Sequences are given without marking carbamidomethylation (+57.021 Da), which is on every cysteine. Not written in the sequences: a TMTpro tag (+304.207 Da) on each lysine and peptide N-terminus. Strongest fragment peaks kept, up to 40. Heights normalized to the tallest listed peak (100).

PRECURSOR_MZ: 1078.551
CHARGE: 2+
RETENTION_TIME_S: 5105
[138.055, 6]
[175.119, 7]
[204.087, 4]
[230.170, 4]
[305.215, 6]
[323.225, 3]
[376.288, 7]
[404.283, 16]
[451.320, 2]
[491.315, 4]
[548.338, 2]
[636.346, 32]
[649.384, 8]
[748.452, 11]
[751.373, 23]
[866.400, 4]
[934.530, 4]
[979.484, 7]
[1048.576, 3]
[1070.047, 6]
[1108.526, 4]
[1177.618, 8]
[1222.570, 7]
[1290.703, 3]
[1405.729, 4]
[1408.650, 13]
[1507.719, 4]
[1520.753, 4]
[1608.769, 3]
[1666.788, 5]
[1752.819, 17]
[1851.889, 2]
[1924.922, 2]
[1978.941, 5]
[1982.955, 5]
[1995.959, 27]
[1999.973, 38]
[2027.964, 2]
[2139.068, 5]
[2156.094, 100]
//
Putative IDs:
* VSGTVWNEIDDSQVFR, high
Modifications: only the fixed ones | Molecular formula: C89[13C]7H147N23[15N]2O31 | Calculated mass: 2155.0870 Da | Matched intensity: 73% | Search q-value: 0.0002 | Protein match: Dishevelled associated activator of morphogenesis 2 (Daam2, A0A0G2K988) | Residues: 618-633
Interpreted peaks:
- y1, 175.119
- tag ion, 305.215
- a1, 376.288
- b1, 404.283
- b2, 491.315
- b3, 548.338
- y5, 636.346
- b4, 649.384
- b5, 748.452
- y6, 751.373
- y7, 866.400
- b6, 934.530
- y8, 979.484
- b7, 1048.576
- precursor-NH3^2+, 1070.047
- y9, 1108.526
- b8, 1177.618
- y10, 1222.570
- b9, 1290.703
- b10, 1405.729
- y11, 1408.650
- y12, 1507.719
- b11, 1520.753
- y13, 1608.769
- y15, 1752.819
- precursor, 2156.094

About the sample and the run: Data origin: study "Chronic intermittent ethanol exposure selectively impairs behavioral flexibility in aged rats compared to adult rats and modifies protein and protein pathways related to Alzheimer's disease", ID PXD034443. Organism(s): Rattus norvegicus. Sample details: material: hippocampus; time: young adult (8 weeks old at start); tmt mix: ethanol gavage and water gavage rats; fraction: 21. The protein sample was treated with trypsin for digestion. Source instrument: Q Exactive HF.